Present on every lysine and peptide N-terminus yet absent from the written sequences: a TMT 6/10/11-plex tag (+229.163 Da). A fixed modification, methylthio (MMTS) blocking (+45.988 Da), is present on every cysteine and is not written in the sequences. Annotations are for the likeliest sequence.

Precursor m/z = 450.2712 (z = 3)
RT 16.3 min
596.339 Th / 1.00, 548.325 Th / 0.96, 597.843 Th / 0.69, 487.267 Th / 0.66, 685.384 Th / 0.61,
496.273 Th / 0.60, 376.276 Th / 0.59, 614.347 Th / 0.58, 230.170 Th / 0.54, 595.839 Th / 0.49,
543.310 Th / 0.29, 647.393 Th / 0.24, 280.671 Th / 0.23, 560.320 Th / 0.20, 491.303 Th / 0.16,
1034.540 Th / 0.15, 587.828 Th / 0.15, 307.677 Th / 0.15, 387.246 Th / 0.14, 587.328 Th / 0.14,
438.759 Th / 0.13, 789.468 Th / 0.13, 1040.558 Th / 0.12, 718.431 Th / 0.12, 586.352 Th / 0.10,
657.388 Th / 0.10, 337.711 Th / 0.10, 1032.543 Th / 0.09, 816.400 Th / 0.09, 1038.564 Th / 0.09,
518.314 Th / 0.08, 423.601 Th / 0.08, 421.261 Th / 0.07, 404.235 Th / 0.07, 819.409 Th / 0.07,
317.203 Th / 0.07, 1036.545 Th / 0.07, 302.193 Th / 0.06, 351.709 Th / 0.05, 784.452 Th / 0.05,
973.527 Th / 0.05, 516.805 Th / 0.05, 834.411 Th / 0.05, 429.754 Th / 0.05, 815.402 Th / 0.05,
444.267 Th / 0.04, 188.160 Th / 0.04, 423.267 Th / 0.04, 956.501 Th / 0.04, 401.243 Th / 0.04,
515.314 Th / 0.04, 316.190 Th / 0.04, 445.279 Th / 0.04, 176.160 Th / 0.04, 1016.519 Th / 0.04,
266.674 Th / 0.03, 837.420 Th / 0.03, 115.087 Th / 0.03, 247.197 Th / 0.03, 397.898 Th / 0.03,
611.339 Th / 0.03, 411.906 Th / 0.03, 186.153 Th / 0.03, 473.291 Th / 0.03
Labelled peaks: 376.276 = y(1) | 491.303 = y(2) | 548.325 = y(3) | 647.393 = y(4) | 718.431 = y(5) | 789.468 = y(6) | 473.291 = y(7)^2 | 516.805 = y(8)^2 | 317.203 = b(1) | 404.235 = b(2) | 280.671 = b(3)^2 | 316.190 = b(4)^2 | 351.709 = b(5)^2 | 401.243 = b(6)^2 | 429.754 = b(7)^2 | 973.527 = b(8) | 487.267 = b(8)^2 | 543.310 = b(3)-17 | 614.347 = b(4)-17 | 307.677 = b(4)-17^2 | 685.384 = b(5)-17 | 784.452 = b(6)-17 | 956.501 = b(8)-17 | 444.267 = precursor-18^3 | 230.170 = tag ion
Peptide: SSRAAVGN[+0.9840]K, probability 0.99
Modifications: deamidation on N8 | Formula: C51[13C]8H103N15[15N]2O18 | Precursor error: +3.1 ppm | Explained intensity: 52% | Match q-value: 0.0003 | From protein: Sarcoplasmic/endoplasmic reticulum calcium ATPase 1 (Atp2a1, Q8R429) | Residues: 503-511 | Organism: Mus musculus | Observed mass: 1347.792 Da | Order taken from the database: none

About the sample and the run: Source species: Mus musculus. Experimental condition: strain: C57BL/6J; material: quadriceps muscle; extract: TiO2 phosphopeptide enrichment (acetyl-lysine flow-through); sex: male; mixed groups: young, aged, aged + Corylin, pooled reference. enzyme=trypsin. Which instrument? Orbitrap Fusion Lumos.